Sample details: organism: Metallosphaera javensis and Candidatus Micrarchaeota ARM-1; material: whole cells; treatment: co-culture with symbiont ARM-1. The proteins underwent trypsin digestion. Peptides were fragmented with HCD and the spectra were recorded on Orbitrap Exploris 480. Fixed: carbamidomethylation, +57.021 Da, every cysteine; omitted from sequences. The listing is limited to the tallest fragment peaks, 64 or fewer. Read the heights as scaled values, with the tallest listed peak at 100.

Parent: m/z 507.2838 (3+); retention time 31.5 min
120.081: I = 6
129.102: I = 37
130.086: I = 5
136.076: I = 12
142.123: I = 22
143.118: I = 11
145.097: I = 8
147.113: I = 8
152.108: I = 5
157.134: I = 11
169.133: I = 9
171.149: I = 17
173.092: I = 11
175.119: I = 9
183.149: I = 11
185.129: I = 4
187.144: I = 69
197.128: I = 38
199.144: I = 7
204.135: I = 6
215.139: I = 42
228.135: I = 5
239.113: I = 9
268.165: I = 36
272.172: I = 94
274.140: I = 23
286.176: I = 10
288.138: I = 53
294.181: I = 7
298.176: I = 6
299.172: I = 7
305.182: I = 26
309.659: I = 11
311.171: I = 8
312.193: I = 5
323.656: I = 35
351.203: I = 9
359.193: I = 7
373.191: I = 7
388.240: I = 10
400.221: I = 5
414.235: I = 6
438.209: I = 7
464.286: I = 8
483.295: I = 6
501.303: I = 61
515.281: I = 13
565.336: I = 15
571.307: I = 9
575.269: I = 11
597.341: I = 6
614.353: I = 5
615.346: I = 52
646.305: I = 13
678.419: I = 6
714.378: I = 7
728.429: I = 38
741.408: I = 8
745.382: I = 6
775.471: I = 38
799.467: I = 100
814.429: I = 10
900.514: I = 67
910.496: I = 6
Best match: THAQHAVPITLGFK
Conf.: confident
Modifications: none
Formula: C70H110N20O18
Measured neutral mass: 1518.830 Da
Residues the ladder does not order: T1-H2, A3-Q4
Matched peaks: y1 at 147.11, y2 at 294.18, y3 at 351.20, y4 at 464.29, y5 at 565.34, y6 at 678.42, y7 at 775.47, y7²⁺ at 388.24, b2 at 239.11, b4 at 438.21, b5 at 575.27, b5²⁺ at 288.14, b6 at 646.31, b6²⁺ at 323.66, b7²⁺ at 373.19, y1-H2O at 129.10, y1-NH3 at 130.09, y11-NH3²⁺ at 597.34, int AVP at 268.17, int PIT at 312.19, F immonium at 120.08